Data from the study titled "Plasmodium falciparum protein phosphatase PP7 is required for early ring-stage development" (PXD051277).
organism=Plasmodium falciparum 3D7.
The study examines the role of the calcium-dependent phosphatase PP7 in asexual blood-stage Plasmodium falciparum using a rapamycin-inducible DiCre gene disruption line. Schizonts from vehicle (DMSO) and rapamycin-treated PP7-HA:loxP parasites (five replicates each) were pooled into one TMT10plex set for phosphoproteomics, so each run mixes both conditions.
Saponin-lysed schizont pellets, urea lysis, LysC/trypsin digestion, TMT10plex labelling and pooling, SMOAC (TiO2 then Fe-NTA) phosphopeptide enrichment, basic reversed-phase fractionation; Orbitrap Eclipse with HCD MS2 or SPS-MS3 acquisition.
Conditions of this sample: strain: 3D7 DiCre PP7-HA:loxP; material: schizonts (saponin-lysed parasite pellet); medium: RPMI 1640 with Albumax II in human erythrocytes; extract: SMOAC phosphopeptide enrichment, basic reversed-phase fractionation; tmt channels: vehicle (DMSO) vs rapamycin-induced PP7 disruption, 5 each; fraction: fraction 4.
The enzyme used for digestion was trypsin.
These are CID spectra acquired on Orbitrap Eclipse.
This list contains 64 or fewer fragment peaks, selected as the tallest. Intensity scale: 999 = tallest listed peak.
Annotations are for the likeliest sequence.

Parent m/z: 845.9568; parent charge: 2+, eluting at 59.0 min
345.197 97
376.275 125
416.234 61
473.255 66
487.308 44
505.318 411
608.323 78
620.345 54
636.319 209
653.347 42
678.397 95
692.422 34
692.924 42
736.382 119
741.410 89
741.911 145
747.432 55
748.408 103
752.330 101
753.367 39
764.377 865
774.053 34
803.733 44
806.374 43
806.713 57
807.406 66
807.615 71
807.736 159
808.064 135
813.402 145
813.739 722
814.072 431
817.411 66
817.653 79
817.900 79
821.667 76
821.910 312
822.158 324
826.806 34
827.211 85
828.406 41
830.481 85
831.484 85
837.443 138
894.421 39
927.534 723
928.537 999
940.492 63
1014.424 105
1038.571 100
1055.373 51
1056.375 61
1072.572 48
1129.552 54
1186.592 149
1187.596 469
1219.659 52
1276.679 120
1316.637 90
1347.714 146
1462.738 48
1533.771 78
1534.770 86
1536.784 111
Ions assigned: b_5 = 764.377 | y_6 = 927.534 | y_2 = 505.318 | b_4 = 636.319 | b_9 = 1186.592 | p-NH3²⁺ = 837.443 | y_1 = 376.275 | a_5 = 736.382 | y_7-NH3 = 1038.571 | b_1 = 345.197 | y_5 isotope = 831.484 | y_5 = 830.481 | a_4 = 608.323 | b_3 = 473.255 | b_2 = 416.234 | y_3 = 620.345 | y_2-H2O = 487.308
Matches: {"[TMT6plex]-DAGYQPPLDEK[TMT6plex]": 0.99}
PTMs: a TMT 6/10/11-plex tag on the N-terminus and a TMT 6/10/11-plex tag on K11; Error: +0.7 ppm; Intensity explained: 35%; Bond coverage: 9 of 10; Observed mass: 1689.899 Da